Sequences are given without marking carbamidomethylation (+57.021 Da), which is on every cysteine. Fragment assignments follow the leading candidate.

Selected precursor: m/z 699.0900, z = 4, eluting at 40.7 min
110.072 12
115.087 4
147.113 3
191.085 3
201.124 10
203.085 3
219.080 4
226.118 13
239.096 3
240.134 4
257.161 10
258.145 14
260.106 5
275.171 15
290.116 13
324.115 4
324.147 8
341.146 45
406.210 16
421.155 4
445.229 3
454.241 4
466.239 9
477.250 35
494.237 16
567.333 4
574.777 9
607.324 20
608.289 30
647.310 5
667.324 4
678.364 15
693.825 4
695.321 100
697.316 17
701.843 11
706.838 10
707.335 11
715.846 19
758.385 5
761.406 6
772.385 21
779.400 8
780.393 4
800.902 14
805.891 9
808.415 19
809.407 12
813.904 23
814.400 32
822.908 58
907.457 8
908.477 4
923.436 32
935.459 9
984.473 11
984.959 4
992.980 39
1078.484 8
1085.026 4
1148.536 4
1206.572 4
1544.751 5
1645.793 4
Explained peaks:
147.113  y1+
275.171  y2+
406.210  y3+
477.250  y4+
608.289  y5+
695.321  y6+
808.415  y7+
923.436  y8+
1148.536  y10+
574.777  y10++
494.237  b4+
607.324  b5+
678.364  b6+
779.400  b7+
907.457  b8+
454.241  b8++
1206.572  b11+
647.310  b12++
715.846  b13++
772.385  b14++
822.908  b15++
935.459  b17++
992.980  b18++
257.161  y2-H2O+
258.145  y2-NH3+
1085.026  y20-NH3++
761.406  b7-H2O+
445.229  b8-H2O++
706.838  b13-H2O++
707.335  b13-NH3++
813.904  b15-H2O++
814.400  b15-NH3++
984.473  b18-NH3++
466.239  a4+
191.085  internal SM-CO
201.124  internal LS
203.085  internal MA
219.080  internal SM
226.118  internal PQ
260.106  internal MQ
290.116  internal SMA
341.146  internal PQD
421.155  internal SMAM
110.072  imm H
Possible identities:
- LENHLATQANNSHITPQDLSMAMQK as its M+1 isotope | 0.90
Elemental formula: C116H190N36O40S2
Share of listed intensity explained: 85%
Protein's organism: Homo sapiens
Observed mass: 2792.331 Da (M+1 peak)

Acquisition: This one is from Homo sapiens. Ion dissociation was performed by HCD.